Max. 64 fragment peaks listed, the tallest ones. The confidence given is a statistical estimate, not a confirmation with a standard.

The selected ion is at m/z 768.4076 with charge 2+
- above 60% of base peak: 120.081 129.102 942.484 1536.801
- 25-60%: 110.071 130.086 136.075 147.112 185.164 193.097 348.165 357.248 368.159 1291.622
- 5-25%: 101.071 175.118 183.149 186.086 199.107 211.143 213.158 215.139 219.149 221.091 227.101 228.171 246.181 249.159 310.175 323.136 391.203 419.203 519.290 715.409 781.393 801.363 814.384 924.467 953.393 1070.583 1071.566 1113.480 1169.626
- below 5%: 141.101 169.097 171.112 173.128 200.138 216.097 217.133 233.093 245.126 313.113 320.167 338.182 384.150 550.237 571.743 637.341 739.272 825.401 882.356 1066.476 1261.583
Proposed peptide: (pyro)-QVHAM(ox)GGMAALIPIK
Estimated confidence: 60%
Close rivals: (pyro)-QVHAMGGM(ox)AALIPIK (prob. 40%)
Same sequence; the site is what is uncertain.
Measured neutral mass: 1534.801 Da
Assignments for the first candidate: 147.11 [y1]; 357.25 [y3]; 348.17 [b3]; 419.20 [b4]; 882.36 [b9]; 953.39 [b10]; 1066.48 [b11]; 129.10 [y1-18]; 130.09 [y1-17]; 193.10 [b2-18]; 320.17 [a3]; 101.07 [imm(Q)]; 110.07 [imm(H)]

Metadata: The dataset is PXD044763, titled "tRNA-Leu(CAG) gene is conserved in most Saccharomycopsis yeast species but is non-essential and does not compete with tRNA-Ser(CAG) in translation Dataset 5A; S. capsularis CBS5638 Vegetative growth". Species sampled: Saccharomycopsis capsularis. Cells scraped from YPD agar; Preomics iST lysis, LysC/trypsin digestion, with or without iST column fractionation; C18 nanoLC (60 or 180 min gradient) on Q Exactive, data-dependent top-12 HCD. Experimental condition: strain: CBS5638; material: cells; time: 3 days (vegetative growth); medium: YPD agar. The protein sample was treated with trypsin for digestion. The experiment used Q Exactive as its mass spectrometer. Peaks come from MaxQuant's processed lists, in which most multiply charged fragments are given as 1+.